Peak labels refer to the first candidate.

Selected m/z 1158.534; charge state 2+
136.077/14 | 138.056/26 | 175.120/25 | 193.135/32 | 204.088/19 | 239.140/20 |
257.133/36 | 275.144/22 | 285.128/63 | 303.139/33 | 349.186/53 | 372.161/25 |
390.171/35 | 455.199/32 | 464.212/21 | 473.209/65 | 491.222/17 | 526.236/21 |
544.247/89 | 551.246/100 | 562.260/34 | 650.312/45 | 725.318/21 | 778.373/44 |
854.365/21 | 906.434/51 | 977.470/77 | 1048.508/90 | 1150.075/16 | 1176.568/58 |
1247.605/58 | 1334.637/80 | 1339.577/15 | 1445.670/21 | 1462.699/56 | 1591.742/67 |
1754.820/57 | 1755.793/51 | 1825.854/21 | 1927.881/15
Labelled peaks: 175.120 y(1) +R, 349.186 y(3) +SS, 464.212 y(4) +D, 551.246 y(5) +S, 650.312 y(6) +V, 778.373 y(7) +Q, 906.434 y(8) +Q, 977.470 y(9) +A, 1048.508 y(10) +A, 1176.568 y(11) +Q, 1247.605 y(12) +A, 1334.637 y(13) +S, 1462.699 y(14) +Q, 1591.742 y(15) +E, 1754.820 y(16) +Y, 1825.854 y(17) +A, 303.139 b(2) +(ac)-M(ox)L, 390.171 b(3) +S, 491.222 b(4) +T, 562.260 b(5) +A, 725.318 b(6) +Y, 854.365 b(7) +E, 1445.670 y(14)-NH3, 239.140 b(2)-CH4SO, 285.128 b(2)-H2O, 372.161 b(3)-H2O, 473.209 b(4)-H2O, 544.247 b(5)-H2O, 275.144 a(2), 136.077 Imm-Y
Top candidate: (ac)-M(ox)LSTAYEQSAQAAQQVSDSSR
P(correct): 0.85
Modified residues: acetylation on the N-terminus and oxidation on M1; Elemental formula: C93H150N28O39S; Calculated mass: 2315.0336 Da; Cleavages seen: 18 of 20; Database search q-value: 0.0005; From protein: Laminin subunit beta-3 (LAMB3, Q13751); Protein positions: 717-737; Protein's organism: Homo sapiens; Measured neutral mass: 2315.053 Da; Residues whose order the peaks leave open: M1-L2

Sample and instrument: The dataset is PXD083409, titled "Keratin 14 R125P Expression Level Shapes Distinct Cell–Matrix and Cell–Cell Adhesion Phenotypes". Species: Homo sapiens. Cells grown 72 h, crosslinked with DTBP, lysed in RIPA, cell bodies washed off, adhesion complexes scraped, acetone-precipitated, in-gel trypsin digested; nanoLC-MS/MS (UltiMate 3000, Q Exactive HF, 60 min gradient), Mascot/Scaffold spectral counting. Sample conditions: material: integrin adhesion complexes from keratinocytes; time: 72 h culture; extract: DTBP-crosslinked integrin adhesion complex isolation, in-gel trypsin digestion. Proteolytic enzyme: trypsin. The spectra were recorded on Q Exactive HF.